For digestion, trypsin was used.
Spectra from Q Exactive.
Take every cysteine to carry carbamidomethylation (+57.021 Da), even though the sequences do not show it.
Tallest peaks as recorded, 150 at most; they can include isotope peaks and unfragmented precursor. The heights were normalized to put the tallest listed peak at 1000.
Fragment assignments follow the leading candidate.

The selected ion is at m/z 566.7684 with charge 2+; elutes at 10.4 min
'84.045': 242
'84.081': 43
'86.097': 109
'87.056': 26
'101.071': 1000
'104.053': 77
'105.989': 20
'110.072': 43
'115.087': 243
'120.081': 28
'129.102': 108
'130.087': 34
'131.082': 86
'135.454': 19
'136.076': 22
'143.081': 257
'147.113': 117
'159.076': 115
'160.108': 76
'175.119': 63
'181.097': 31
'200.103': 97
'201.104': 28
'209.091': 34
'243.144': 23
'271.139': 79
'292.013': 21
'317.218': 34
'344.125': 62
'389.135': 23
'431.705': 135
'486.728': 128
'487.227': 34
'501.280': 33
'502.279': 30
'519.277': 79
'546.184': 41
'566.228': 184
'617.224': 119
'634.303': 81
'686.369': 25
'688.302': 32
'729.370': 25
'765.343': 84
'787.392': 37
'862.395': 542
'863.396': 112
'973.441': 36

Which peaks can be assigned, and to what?
Imm-Q-NH3 84.045
Imm-K-NH3 84.081
Imm-Q 101.071
Imm-M 104.053
a2 115.087
y1-H2O 129.102
y1-NH3 130.087
b2 143.081
y1 147.113
internal-AQ 200.103
a3 243.144
b3 271.139
y3 317.218
internal-PMD 344.125
y8++ 431.705
y9-H2O++ 486.728
y9-H2O++ isotope 487.227
y5 519.277
internal-PMDSD 546.184
internal-PMDSDA 617.224
y6 634.303
y7 765.343
y8 862.395
y8 isotope 863.396

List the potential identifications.
AAQPMDSDAVK
Reliability: 99%

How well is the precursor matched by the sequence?
The error is -0.7 ppm relative to the theoretical m/z of 566.7688.

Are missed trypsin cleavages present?
Missed cleavages: none.